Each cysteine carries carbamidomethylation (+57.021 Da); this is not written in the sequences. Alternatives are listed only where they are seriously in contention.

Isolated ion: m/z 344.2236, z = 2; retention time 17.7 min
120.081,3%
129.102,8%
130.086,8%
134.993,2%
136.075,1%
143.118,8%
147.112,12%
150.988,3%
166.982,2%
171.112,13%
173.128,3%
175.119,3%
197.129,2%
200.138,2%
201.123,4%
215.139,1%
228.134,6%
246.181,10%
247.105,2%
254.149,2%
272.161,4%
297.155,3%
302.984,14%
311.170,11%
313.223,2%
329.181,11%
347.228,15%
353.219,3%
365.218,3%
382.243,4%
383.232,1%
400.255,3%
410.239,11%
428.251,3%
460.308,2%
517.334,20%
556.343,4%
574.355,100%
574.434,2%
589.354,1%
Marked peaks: {"y1-H2O": 129.102, "y1-NH3": 130.086, "a2": 143.118, "y1": 147.112, "b2": 171.112, "int TV-CO": 173.128, "int IT-H2O": 197.129, "a3": 200.138, "int TV": 201.123, "int IT": 215.139, "b3": 228.134, "y2": 246.181, "int GIT-H2O": 254.149, "int GIT": 272.161, "int GGIT": 329.181, "y3": 347.228, "y4": 460.308, "y5": 517.334, "y6-H2O": 556.343, "y6": 574.355}
Sequence: LGGITVK
Reliability: firm
Alternative assignments: none close
Modified residues: none | Formula: C31H58N8O9 | Calculated monoisotopic mass: 686.4327 Da | Precursor mass error: -0.0 ppm | Intensity explained: 75% | Cleavages seen: 6 of 6 | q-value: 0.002 | Stretches of unproven order: none

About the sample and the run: Sample organism: Arabidopsis thaliana. Experimental condition: strain: Col-0; genotype: wild type; material: thylakoid stroma lamellae fraction. The enzyme used for digestion was trypsin. For these measurements the instrument was Q Exactive and fragmentation was done by HCD.